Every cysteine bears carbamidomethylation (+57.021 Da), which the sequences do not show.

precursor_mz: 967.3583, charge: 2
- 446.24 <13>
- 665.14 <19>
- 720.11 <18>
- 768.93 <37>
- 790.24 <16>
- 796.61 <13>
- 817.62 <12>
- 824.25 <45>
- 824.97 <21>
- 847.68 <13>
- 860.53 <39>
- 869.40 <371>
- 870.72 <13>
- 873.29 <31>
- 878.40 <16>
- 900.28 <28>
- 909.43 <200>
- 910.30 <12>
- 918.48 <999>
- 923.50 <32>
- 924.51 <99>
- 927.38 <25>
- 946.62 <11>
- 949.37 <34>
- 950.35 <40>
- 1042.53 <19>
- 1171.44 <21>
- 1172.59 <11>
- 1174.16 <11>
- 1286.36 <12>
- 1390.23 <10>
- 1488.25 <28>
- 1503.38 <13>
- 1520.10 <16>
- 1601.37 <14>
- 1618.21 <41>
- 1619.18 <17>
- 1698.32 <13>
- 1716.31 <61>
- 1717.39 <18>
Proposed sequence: AVES(+79.97)T(+79.97)DEDHQTDLDAK
Confidence: very high
Also possible: none found
Modified residues: phosphorylation on S4 and phosphorylation on T5; Elemental formula: C71H114N20O39P2; Precursor error: -0.4 ppm; Matched intensity: 60%; Bonds covered: 4 of 15; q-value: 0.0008; Protein match: HIRA-interacting protein 3 (Hirip3, Q8BLH7); Species: Mus musculus; Neutral mass: 1932.702 Da; Order taken from the database: A1-D6, E7-D8, H9-D12, L13-D14, A15-K16
Annotated peaks:
- precursor-H3PO4++, 918.48
- y8-H2O or b8-H3PO4, 909.43
- b14, 1716.31
- y13-H3PO4++, 768.93
- y14-H2O++, 873.29
- b12, 1488.25
- y8, 927.38
- y10, 1171.44
- b6-H3PO4, 665.14
- b14 isotope, 1717.39
- b13-H3PO4, 1503.38
- b10-H3PO4, 1174.16
- y10 isotope, 1172.59
- b12-H3PO4, 1390.23

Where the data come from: The sample under study is from Mus musculus. Recorded for this sample: run type: fraction series; material: testis; extract: phosphopeptides, SCX-IMAC enrichment; fraction: 4. Proteolysis: trypsin. How were the spectra acquired? On LTQ Orbitrap, using CID. Expect fragment mass errors of up to 0.5 m/z.